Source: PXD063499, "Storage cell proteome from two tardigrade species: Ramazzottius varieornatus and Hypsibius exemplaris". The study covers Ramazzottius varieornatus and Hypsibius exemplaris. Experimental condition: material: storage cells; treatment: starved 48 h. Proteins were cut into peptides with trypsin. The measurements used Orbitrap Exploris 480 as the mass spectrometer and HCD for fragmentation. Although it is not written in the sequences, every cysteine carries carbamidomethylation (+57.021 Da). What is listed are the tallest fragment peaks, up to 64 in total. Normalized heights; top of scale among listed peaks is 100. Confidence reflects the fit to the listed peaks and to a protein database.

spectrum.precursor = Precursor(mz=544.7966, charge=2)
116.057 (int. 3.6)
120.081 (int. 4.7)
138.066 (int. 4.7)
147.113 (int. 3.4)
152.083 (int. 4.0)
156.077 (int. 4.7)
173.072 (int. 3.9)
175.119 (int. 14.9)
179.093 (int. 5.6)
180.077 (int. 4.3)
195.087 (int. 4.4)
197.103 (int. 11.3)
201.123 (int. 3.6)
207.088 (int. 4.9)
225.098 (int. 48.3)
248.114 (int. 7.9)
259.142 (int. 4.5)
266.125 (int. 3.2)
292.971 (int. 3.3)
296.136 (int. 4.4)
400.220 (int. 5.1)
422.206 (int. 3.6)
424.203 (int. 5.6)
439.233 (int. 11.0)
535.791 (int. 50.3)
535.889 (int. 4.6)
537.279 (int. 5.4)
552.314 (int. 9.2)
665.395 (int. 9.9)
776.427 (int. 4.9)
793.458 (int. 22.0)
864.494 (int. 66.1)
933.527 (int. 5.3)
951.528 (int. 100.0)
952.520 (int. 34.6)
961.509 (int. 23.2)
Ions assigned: y1 (175.119), a2 (197.103), b2-H2O (207.088), b2 (225.098), y2-NH3 (259.142), b3 (296.136), int. SAQL (400.220), y3-NH3 (422.206), y3 (439.233), precursor-H2O^2 (535.791), b5 (537.279), y4 (552.314), y5 (665.395), y6-NH3 (776.427), y6 (793.458), y7 (864.494), y8 (951.528)
Matches:
1. HSAQLIYTR, secure, 99%
Chemical formula: C48H77N15O14
Backbone bonds with an ion: 7 of 8
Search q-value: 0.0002
Residues whose order the peaks leave open: Y7-T8